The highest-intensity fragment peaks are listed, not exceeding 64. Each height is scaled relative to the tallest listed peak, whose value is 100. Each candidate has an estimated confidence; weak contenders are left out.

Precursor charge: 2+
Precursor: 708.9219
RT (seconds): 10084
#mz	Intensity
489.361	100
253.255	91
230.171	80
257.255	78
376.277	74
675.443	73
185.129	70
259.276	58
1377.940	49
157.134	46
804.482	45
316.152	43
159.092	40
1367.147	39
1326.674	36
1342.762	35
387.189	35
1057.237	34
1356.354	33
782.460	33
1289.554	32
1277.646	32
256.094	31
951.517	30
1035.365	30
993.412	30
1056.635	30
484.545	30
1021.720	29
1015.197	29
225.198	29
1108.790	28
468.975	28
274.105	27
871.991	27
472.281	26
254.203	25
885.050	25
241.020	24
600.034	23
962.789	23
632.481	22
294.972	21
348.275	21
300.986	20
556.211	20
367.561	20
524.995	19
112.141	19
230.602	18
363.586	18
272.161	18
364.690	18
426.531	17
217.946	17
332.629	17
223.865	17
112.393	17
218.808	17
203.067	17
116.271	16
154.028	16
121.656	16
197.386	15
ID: LASDLLEWIK[TMT6plex] [99%]
PTMs: a TMT 6/10/11-plex tag on K10 | Formula: C64[13C]4H110N13[15N]O18 | Precursor error: +4.6 ppm | Matched intensity: 32% | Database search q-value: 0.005 | Protein match: Actinin alpha (MGAL_10B074205, A0A8B6H3U1) | Residues: 92-101 | Neutral mass: 1415.829 Da | Residues whose order the peaks leave open: L1-A2
Fragment assignments:
m/z 157.134: a2+
m/z 159.092: W immonium
m/z 185.129: b2+
m/z 230.171: intact tag
m/z 256.094: int(ASD-H2O)
m/z 272.161: b3+
m/z 274.105: int(ASD)
m/z 316.152: int(SDL)
m/z 376.277: y1+
m/z 387.189: b4+
m/z 489.361: y2+
m/z 675.443: y3+
m/z 804.482: y4+

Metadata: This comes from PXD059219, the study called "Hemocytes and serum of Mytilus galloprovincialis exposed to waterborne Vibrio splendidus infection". The sample was prepared from Mytilus galloprovincialis. Conditions of this sample: run type: fraction series; material: hemocytes; tmt mix: 5 control and 5 Vibrio splendidus infected pools; fraction: high pH fraction 6. Enzymatic digestion was performed using trypsin. MS instrument: LTQ Orbitrap Elite.